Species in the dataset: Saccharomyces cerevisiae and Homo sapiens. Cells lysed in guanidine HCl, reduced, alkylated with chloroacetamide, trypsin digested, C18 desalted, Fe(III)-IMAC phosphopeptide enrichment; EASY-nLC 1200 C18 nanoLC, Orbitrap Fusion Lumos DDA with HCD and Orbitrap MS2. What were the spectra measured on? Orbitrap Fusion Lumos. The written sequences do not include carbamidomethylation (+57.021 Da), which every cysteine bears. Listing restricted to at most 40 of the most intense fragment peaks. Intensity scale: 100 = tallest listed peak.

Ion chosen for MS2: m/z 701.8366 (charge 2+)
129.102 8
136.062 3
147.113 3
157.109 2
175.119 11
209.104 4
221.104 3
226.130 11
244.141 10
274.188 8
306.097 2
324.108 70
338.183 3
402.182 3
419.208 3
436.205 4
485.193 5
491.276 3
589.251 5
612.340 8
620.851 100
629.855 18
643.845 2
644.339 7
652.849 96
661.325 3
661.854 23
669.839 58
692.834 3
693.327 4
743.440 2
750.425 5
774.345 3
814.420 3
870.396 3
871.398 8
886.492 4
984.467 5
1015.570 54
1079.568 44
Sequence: unidentified